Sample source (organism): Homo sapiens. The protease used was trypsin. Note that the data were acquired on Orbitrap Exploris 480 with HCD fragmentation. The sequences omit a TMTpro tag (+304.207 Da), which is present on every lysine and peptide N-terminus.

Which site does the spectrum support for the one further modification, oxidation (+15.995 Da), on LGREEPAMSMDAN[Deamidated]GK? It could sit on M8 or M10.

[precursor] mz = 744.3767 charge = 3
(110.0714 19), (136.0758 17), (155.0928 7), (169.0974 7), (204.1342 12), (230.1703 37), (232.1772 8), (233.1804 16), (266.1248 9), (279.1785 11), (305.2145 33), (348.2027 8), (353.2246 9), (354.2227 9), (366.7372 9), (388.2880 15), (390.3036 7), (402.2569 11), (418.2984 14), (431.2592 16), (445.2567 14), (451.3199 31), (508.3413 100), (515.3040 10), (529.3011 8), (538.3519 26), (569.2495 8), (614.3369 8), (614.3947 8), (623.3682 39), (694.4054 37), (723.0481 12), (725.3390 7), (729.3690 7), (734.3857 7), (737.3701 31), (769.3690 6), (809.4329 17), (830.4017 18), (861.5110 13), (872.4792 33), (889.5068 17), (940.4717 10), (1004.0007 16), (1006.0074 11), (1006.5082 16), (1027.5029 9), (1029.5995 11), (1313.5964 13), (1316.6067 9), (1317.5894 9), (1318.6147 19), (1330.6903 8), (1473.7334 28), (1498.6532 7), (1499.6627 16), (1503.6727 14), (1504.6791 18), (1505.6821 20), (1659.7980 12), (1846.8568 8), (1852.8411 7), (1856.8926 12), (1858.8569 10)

Checked against y6 at 940.4717 and y7 at 1027.5029: M8 fits, no fit for M10. The residue carrying it is M8: LGREEPAM[Oxidation]SMDAN[Deamidated]GK.

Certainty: 99%
Fragment matches: whole tag (305.2145), a1 (390.3036), b1 (418.2984), b5++ (445.2567), y1 (451.3199), y2 (508.3413), b7++ (529.3011), b3-NH3 (614.3947), y3 (623.3682), y4 (694.4054), p-CH4SO+++ (723.0481), b11++ (769.3690), y5 (809.4329), a5 (861.5110), b5-NH3 (872.4792), b5 (889.5068), y6 (940.4717), y7 (1027.5029), b11-CH4SO (1473.7334), b13-CH4SO (1659.7980)